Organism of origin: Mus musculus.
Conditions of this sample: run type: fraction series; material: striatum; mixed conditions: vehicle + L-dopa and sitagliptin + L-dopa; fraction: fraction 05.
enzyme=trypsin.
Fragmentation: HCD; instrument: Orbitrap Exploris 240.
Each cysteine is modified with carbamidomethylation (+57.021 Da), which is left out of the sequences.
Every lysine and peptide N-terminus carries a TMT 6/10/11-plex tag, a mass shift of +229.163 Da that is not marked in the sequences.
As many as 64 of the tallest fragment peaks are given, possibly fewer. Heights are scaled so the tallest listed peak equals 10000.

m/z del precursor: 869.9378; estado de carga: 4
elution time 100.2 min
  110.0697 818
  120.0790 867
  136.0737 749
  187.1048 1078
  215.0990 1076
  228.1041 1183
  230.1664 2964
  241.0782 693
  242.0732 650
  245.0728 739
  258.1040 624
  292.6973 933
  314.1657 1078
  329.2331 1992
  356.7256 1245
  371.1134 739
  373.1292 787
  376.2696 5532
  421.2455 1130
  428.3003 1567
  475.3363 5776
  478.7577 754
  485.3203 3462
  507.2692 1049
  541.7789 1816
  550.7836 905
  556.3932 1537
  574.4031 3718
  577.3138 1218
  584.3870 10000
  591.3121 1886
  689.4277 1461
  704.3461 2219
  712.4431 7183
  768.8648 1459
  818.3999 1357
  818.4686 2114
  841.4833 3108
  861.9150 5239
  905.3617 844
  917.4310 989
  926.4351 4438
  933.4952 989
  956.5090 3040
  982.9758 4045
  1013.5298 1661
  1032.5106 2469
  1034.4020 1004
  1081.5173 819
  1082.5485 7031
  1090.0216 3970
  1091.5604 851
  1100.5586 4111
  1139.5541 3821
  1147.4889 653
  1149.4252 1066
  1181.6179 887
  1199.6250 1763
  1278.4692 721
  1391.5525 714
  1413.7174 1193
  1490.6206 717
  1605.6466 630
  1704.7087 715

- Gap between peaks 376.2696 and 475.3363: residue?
  The peaks are 99.0667 apart, matching valine (V) with residue mass 99.0684.

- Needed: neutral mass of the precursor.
  (m/z − 1.00728) × 4 = 3475.722 Da.

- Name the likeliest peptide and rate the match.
  VVGVQEDGSVVDVLESVECRSADEDVVK (99%)

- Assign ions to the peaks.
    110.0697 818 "?"
  120.0790 867 "?"
  136.0737 749 "?"
  187.1048 1078 "internal SV"
  215.0990 1076 "internal VD"
  228.1041 1183 "?"
  230.1664 2964 "whole tag"
  241.0782 693 "?"
  242.0732 650 "?"
  245.0728 739 "internal ED"
  258.1040 624 "internal QE"
  292.6973 933 "?"
  314.1657 1078 "internal VVD"
  329.2331 1992 "b(1)+"
  356.7256 1245 "?"
  371.1134 739 "?"
  373.1292 787 "internal QED"
  376.2696 5532 "y(1)+"
  421.2455 1130 "?"
  428.3003 1567 "b(2)+"
  475.3363 5776 "y(2)+"
  478.7577 754 "?"
  485.3203 3462 "b(3)+"
  507.2692 1049 "?"
  541.7789 1816 "?"
  550.7836 905 "?"
  556.3932 1537 "y(3)-H2O+"
  574.4031 3718 "y(3)+"
  577.3138 1218 "?"
  584.3870 10000 "b(4)+"
  591.3121 1886 "?"
  689.4277 1461 "y(4)+"
  704.3461 2219 "y(10)++"
  712.4431 7183 "b(5)+"
  768.8648 1459 "y(11)++"
  818.3999 1357 "y(12)++"
  818.4686 2114 "y(5)+"
  841.4833 3108 "b(6)+"
  861.9150 5239 "y(13)++"
  905.3617 844 "?"
  917.4310 989 "y(14)-H2O++"
  926.4351 4438 "y(14)++"
  933.4952 989 "y(6)+"
  956.5090 3040 "b(7)+"
  982.9758 4045 "y(15)++"
  1013.5298 1661 "b(8)+"
  1032.5106 2469 "y(16)++"
  1034.4020 1004 "?"
  1081.5173 819 "y(17)-NH3++"
  1082.5485 7031 "b(9)-H2O+"
  1090.0216 3970 "y(17)++"
  1091.5604 851 "y(8)+"
  1100.5586 4111 "b(9)+"
  1139.5541 3821 "y(18)++"
  1147.4889 653 "?"
  1149.4252 1066 "?"
  1181.6179 887 "b(10)-H2O+"
  1199.6250 1763 "b(10)+"
  1278.4692 721 "?"
  1391.5525 714 "?"
  1413.7174 1193 "b(12)+"
  1490.6206 717 "?"
  1605.6466 630 "?"
  1704.7087 715 "?"

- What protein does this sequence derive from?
  Transmembrane protein 132B (Tmem132b, F7BAB2), residues 450 to 477.

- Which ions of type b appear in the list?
  b1, b2, b3, b4, b5, b6, b7, b8, b9, b10 and b12.

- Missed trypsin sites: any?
  1, namely after R20.